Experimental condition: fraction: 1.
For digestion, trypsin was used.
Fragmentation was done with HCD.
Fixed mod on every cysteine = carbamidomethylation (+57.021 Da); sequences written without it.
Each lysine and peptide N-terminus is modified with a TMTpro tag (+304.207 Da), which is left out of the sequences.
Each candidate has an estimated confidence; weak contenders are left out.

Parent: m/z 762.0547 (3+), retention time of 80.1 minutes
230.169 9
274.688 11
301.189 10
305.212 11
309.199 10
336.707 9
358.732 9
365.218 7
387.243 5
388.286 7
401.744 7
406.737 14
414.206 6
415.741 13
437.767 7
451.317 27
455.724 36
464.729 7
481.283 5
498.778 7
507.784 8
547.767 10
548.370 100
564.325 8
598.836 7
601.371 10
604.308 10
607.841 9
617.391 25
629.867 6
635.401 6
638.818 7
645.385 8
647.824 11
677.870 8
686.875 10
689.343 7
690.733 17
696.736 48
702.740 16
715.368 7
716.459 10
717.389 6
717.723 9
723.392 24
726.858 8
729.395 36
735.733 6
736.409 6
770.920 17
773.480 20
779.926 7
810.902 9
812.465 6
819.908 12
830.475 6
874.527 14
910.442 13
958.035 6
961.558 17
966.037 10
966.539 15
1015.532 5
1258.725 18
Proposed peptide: RAS(ph)AGTPSLSTGVS(ph)PK (prob. 98%)
Calculated mass: 2283.1522 Da
Matched intensity: 66%
Bonds covered: 5 of 15
Neutral mass: 2283.142 Da
Order not fixed by the main ion series: R1-G5, P7-V13
Peaks accounted for:
- 274.69: y2^2
- 301.19: b3-H3PO4^2
- 305.21: intact tag
- 309.20: y3-H3PO4^2
- 336.71: b4-H3PO4^2
- 358.73: y4-H3PO4^2
- 365.22: b5-H3PO4^2
- 387.24: y5-H3PO4^2
- 414.21: b5^2
- 415.74: b6-H3PO4^2
- 437.77: y6-H3PO4^2
- 451.32: y1
- 455.72: b6-H2O^2
- 464.73: b6^2
- 481.28: y7-H3PO4^2
- 507.78: b8-H3PO4^2
- 547.77: b8-H2O^2
- 548.37: y2
- 564.33: b9-H3PO4^2
- 601.37: b3-H3PO4
- 604.31: b9-H2O^2
- 607.84: b10-H3PO4^2
- 617.39: y3-H3PO4
- 629.87: y10-H3PO4^2
- 647.82: b10-H2O^2
- 686.88: b12-H3PO4^2
- 715.37: y3
- 716.46: y4-H3PO4
- 726.86: b12-H2O^2
- 729.40: p-H3PO4^3
- 736.41: b13-H3PO4^2
- 773.48: y5-H3PO4
- 819.91: b14-H3PO4^2
- 830.48: b6-H3PO4
- 874.53: y6-H3PO4
- 910.44: b6-H2O
- 961.56: y7-H3PO4
- 1258.73: y10-H3PO4